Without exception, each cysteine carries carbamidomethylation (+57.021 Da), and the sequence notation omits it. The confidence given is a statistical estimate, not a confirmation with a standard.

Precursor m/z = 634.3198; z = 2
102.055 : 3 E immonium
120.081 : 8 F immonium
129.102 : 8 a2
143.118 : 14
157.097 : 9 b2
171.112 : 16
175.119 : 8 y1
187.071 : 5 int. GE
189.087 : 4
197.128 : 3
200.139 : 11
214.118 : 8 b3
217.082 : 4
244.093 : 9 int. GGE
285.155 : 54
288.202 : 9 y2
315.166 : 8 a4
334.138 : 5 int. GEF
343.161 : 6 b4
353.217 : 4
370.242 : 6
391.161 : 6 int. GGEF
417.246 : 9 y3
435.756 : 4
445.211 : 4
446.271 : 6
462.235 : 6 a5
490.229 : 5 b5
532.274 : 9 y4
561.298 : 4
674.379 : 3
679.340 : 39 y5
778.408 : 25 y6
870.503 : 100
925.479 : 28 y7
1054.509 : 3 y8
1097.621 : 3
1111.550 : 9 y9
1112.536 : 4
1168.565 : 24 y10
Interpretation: VGGEFVFDELR
Est. probability: 0.99
Elemental formula: C58H86N14O18
Mass error: +0.5 ppm
Share of listed intensity explained: 50%
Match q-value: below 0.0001
Source protein: Heme oxygenase (RAM_43510, A0A9R0UDJ7)
Residues: 70-80
Species: Amycolatopsis mediterranei
Measured neutral mass: 1266.625 Da
Probably co-isolated: GINIPVIDVATR [z=2] - b2 171.112, b3 285.155, y4 446.271, y5 561.298, y6 674.379, y8 870.503

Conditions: The sample was obtained from Amycolatopsis mediterranei S699. Sample details: material: cells. Enzyme used for proteolysis: trypsin. The experiment used Q Exactive as its mass spectrometer.